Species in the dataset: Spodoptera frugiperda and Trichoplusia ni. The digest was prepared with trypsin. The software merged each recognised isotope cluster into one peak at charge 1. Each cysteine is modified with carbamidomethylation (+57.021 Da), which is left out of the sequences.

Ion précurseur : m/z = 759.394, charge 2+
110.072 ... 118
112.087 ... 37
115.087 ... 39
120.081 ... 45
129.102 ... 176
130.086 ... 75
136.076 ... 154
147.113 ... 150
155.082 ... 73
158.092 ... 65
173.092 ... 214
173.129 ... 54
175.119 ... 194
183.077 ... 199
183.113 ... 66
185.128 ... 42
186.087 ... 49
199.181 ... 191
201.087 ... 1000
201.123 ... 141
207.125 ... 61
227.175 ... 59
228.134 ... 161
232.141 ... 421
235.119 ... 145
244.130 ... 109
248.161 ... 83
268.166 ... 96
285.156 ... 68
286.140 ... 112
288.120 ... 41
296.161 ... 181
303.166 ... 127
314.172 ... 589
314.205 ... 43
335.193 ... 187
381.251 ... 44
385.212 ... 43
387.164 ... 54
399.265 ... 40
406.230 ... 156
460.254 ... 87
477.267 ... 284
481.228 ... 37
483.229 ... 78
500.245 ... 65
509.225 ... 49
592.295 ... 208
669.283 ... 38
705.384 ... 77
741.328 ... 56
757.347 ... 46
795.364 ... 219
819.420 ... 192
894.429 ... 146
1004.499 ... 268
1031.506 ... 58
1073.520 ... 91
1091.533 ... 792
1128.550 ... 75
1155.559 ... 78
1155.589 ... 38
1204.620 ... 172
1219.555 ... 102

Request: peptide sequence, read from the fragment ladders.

The neutral mass is 1516.773 Da for the 2+ precursor at m/z 759.394.

The y series goes from the C-terminus, and its starting value is water plus a proton (19.018):
y1 147.113: +128.095 = K
y2 248.161: +101.048 = T
y3 335.193: +87.032 = S
y4 406.230: +71.037 = A
y5 477.267: +71.037 = A
y6 592.295: +115.028 = D
y7 705.384: +113.089 = L/I
y8 819.420: +114.036 = N
y10 1004.499: +185.079 = perhaps A + N, or G + Q (order unknown)
y11 1091.533: +87.034 = S
y12 1204.620: +113.087 = L/I
Delta (MH+ - last y): 313.16 = an unassigned stretch

b ions, from the N-terminus, starting at a proton (1.007):
b2 201.087: +200.080 = perhaps A + E (order unknown)
b3 314.172: +113.085 = L/I

So far the sequence reads <200.080>LLS<185.079>NLDAASTK, with masses in place of the unread parts. L is written for L/I.

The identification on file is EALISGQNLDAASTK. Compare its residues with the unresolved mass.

200.080 Da is EA, whose residues add up to 200.080.
185.079 Da is GQ, whose residues add up to 185.080.
Whole peptide: calculated 1516.773 Da, measured 1516.773.

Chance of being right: 99%
Matched peaks:
129.102 y1-H2O
130.086 y1-NH3
147.113 y1
158.092 internal GQ-CO
173.092 a2
173.129 internal IS-CO
183.077 b2-H2O
183.113 internal IS-H2O
185.128 internal AL
186.087 internal GQ
199.181 internal LI-CO
201.087 b2
201.123 internal IS
227.175 internal LI
228.134 internal NL
248.161 y2
296.161 b3-H2O
314.172 b3
314.205 internal LIS
335.193 y3
387.164 internal SGQN
406.230 y4
477.267 y5
592.295 y6
705.384 y7
819.420 y8
1004.499 y10
1073.520 y11-H2O
1091.533 y11
1204.620 y12